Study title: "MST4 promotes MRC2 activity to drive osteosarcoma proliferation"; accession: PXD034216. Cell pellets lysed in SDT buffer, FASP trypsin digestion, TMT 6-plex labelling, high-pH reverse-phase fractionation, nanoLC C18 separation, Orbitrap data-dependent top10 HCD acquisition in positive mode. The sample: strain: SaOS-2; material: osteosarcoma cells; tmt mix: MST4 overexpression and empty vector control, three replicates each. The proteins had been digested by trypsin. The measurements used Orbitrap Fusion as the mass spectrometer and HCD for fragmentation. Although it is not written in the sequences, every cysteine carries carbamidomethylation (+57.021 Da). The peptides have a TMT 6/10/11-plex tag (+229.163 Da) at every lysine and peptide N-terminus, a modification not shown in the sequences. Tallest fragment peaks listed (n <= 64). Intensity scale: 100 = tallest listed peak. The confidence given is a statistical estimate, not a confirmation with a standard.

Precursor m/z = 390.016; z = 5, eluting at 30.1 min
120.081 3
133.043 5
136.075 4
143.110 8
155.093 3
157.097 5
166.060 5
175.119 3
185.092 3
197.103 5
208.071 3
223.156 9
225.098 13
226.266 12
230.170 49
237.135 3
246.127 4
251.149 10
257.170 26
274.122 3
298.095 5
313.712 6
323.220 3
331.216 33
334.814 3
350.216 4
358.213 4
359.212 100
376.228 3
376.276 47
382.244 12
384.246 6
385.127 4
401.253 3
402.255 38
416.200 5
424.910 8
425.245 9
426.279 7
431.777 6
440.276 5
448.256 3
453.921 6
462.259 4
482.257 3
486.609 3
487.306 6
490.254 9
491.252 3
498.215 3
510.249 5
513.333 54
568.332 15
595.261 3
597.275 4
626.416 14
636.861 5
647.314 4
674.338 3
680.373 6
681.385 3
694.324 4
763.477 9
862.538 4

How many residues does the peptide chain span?
It contains 12 residues.

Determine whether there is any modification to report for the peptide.
None.

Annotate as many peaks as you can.
y1 = 376.276, y2 = 513.333, y2(2+) = 257.170, y3 = 626.416, y3(2+) = 313.712, y4 = 763.477, y4(2+) = 382.244, y5 = 862.538, y5(2+) = 431.777, y7(2+) = 568.332, y8(2+) = 636.861, y8(3+) = 424.910, y9(2+) = 680.373, y9(3+) = 453.921, b1 = 359.212, b2 = 490.254, b4 = 674.338, a1 = 331.216, a2 = 462.259, int. PS-CO = 157.097, int. PS = 185.092, int. SH-CO = 197.103, int. HL-CO = 223.156, int. SH = 225.098, int. VH = 237.135, int. CL-CO = 246.127, int. HL = 251.149, int. CL = 274.122, int. HC = 298.095, int. LVH = 350.216, int. SHC = 385.127, int. SHCL = 498.215, int. HCLV = 510.249, int. PSHCL = 595.261, imm C(cam) = 133.043, cleaved tag = 230.170, y8(3+) M+1 = 425.245

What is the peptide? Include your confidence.
EMPSHCLVHLHK
Confidence: confident
Competing matches: none

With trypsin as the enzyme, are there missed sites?
Missed cleavages: none.

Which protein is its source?
Protoporphyrinogen oxidase (PPOX, P50336), residues 405 to 416.

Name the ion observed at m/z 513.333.
The identity of the m/z 513.333 peak is y2: the last 2 residues (HK), charge 1+.

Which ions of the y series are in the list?
y1, y2, y3, y4, y5, y7, y8 and y9.